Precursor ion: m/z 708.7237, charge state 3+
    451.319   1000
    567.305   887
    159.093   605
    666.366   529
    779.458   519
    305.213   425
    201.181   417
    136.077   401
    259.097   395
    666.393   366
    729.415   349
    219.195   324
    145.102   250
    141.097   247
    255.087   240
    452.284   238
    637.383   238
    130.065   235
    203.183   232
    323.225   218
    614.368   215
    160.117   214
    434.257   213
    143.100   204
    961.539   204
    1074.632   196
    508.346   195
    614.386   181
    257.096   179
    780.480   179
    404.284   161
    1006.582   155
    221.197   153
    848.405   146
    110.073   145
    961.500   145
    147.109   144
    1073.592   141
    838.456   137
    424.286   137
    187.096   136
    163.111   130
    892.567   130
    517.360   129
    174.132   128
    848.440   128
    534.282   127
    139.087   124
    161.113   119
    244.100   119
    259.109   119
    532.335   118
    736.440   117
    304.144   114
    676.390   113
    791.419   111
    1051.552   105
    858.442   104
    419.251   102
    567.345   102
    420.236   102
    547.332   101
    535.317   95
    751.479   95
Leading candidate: [iTRAQ8plex]-EIENGILWEVEGK[iTRAQ8plex], probability 0.90
Modified residues: an iTRAQ 8-plex tag on the N-terminus and an iTRAQ 8-plex tag on K13
Formula: C82[13C]14H154N22[15N]2O29
Calculated monoisotopic mass: 2123.1724 Da
Intensity explained: 22%
Cleavages seen: 8 of 12
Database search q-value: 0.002
Precursor neutral mass: 2123.149 Da
Peak annotations:
  451.32 y1
  508.35 y2
  637.38 y3
  736.44 y4
  1051.55 y6
  434.26 b1
  547.33 b2
  676.39 b3
  159.09 immonium W
  305.21 whole tag

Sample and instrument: The sample derives from Arachis hypogaea. Conditions of this sample: run type: fraction series; material: shell; extract: high-pH reversed-phase peptide fraction; itraq channels: mixed treatment conditions. Digestion enzyme: trypsin. The instrument in this experiment was TripleTOF 5600.